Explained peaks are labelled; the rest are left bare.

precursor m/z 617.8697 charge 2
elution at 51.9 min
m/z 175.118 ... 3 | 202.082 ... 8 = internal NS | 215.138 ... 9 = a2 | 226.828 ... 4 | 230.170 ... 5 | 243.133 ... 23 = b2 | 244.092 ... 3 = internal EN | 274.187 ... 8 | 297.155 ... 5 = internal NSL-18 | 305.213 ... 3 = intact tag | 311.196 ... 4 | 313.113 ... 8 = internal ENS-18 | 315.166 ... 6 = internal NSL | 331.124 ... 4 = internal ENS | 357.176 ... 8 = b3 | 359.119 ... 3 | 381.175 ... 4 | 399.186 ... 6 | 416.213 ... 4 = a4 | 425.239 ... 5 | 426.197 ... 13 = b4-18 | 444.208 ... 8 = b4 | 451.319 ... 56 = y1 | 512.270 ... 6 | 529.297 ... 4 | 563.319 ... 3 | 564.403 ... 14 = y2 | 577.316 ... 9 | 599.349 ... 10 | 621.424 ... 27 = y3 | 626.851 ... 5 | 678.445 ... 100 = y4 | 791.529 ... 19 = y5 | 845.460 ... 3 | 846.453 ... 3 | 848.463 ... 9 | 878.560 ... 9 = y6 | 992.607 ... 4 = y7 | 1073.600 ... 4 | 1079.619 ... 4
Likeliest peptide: LENSLGGIK(+304.21) - firm, 99%
Mods: a TMTpro tag on K9; Chemical formula: C48[13C]7H96N12[15N]2O17; Precursor error: -0.4 ppm; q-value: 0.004; Measured neutral mass: 1233.725 Da; Residues the ladder does not order: L1-E2

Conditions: Enzymatic digestion was performed using trypsin. Which instrument? Orbitrap Fusion Lumos.